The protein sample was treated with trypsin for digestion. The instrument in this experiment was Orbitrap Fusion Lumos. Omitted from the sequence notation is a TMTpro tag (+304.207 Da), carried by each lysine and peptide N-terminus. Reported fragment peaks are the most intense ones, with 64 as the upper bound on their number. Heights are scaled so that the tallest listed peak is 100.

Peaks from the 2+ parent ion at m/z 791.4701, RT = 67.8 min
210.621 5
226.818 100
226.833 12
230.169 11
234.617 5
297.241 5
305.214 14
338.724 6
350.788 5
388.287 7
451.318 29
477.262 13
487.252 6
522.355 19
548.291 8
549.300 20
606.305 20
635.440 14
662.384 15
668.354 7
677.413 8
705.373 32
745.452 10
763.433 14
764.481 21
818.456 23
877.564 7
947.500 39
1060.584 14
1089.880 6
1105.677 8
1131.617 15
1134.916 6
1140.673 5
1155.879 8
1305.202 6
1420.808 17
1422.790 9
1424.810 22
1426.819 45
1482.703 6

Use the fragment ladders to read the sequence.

Precursor neutral mass is 1580.926 Da (m/z 791.4701, charge state 2+).

y fragments, read from the C-terminus, starting with one water and one proton (19.018):
y1 451.318: +432.300 = K(+304.21)
y2 522.355: +71.037 = A
y3 635.440: +113.085 = L/I
y4 764.481: +129.041 = E
y5 877.564: +113.083 = L/I
y7 1105.677: +228.113 = perhaps D + L/I, or E + V, or M + P (order unknown)
Taking the last y ion from MH+ leaves 476.26 = perhaps D + G, after taking off the terminal +304.21 (order unknown)

We read the b series from the N-terminus, starting from a proton (1.007):
b2 477.262: +476.255 = perhaps D + G, after taking off the terminal +304.21 (order unknown)
b3 606.305: +129.043 = E
b4 705.373: +99.068 = V
b5 818.456: +113.083 = L/I
b6 947.500: +129.044 = E
b7 1060.584: +113.084 = L/I
b8 1131.617: +71.033 = A
End of the b ladder to MH+ - H2O: 432.31 = K(+304.21)

Reading, N- to C-terminus: <476.255>EVLELAK (unresolved stretches are given as masses). L = Leu or Ile.

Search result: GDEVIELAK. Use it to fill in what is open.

The gap of 476.255 is (+304.21)-GD, calculated 476.256.
Calculated mass 1580.927 Da; observed 1580.926 Da.

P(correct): 99%
Marked peaks:
451.32 → y1
522.36 → y2
635.44 → y3
764.48 → y4
877.56 → y5
1105.68 → y7
477.26 → b2
606.31 → b3
705.37 → b4
818.46 → b5
947.50 → b6
1060.58 → b7
1131.62 → b8
305.21 → tag ion